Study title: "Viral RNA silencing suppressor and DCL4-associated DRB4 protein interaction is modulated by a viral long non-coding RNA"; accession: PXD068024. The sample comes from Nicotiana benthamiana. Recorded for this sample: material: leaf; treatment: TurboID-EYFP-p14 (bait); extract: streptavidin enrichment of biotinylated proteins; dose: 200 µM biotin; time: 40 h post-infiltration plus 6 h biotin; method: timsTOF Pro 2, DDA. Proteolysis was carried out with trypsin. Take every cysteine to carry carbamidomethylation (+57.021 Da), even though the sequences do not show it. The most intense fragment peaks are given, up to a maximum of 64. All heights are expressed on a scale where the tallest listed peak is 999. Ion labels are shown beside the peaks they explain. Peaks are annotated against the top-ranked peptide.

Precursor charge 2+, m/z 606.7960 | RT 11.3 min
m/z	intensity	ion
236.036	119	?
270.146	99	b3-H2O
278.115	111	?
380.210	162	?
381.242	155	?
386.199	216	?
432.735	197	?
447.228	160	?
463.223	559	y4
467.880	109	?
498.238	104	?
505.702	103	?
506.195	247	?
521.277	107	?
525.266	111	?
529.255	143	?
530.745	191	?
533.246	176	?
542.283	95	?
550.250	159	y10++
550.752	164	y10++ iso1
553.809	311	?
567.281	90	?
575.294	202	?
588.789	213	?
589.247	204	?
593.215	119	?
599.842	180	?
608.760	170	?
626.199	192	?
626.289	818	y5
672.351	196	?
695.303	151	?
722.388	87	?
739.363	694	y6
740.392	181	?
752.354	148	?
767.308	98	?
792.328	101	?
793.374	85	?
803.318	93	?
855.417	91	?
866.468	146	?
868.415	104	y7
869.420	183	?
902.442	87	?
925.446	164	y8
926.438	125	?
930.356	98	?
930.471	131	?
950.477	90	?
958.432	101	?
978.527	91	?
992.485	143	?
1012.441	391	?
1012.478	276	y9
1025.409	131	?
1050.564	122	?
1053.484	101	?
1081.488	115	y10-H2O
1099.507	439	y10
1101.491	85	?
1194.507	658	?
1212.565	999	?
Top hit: ISSGELYNSSR
P(correct): 99%
Formula: C50H81N15O20; Monoisotopic mass: 1211.5782 Da; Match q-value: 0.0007; Precursor neutral mass: 1211.577 Da; Order not fixed by the main ion series: N8-R11